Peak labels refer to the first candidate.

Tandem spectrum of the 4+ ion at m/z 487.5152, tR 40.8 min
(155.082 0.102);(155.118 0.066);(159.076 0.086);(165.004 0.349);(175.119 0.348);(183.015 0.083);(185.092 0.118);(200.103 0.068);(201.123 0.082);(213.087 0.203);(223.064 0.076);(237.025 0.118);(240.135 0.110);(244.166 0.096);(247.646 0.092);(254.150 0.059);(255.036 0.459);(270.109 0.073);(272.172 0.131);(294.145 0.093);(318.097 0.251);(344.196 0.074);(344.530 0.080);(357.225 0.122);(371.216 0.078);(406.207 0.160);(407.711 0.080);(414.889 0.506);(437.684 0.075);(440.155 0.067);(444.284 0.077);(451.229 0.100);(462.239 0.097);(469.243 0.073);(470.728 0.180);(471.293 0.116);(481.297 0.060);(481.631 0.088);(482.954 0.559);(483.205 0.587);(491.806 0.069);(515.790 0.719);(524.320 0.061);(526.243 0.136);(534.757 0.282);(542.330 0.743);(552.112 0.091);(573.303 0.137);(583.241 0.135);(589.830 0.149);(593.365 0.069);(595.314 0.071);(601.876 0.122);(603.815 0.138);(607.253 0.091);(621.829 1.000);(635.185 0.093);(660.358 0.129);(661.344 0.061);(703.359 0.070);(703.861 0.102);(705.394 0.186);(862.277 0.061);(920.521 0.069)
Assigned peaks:
y(4): 462.24
y(6)^3+ +QK: 240.14
y(9)^2+ +PSK: 515.79
y(9)^3+: 344.20
y(10)^2+ +D: 573.30
y(11)^2+ +P: 621.83
y(11)^3+: 414.89
y(12)^2+ +Y: 703.36
y(12)^3+: 469.24
b(5): 471.29
b(6) +A: 542.33
b(7) +Y: 705.39
y(2)-17: 201.12
y(11)-64^2+: 589.83
b(6)-18: 524.32
y(9)^3+ isotope: 344.53
y(12)^2+ isotope: 703.86
What it could be: {"KLASAAYPDPSKQKPM[+15.9949]AK": 0.90}
Modified residues: oxidation on M16
Matched intensity: 39%
Bond coverage: 7 of 17
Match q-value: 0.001
Source protein: Tyrosine--tRNA ligase, cytoplasmic (YARS1, P54577)
Taxon: Homo sapiens
Observed mass: 1946.032 Da
Order taken from the database: K1-A5, P10-K12, Q13-K14, P15-K18

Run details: The analysed material came from Homo sapiens. Sample conditions: run type: fraction series; strain: HEK293; material: isolated nuclei; treatment: cross-linked with Azide-A-DSBSO; dose: 4 mM; extract: DBCO-enriched cross-linked peptides. The protein sample was treated with trypsin for digestion. Tandem mass spectra were obtained on Orbitrap Exploris 480 by means of HCD fragmentation.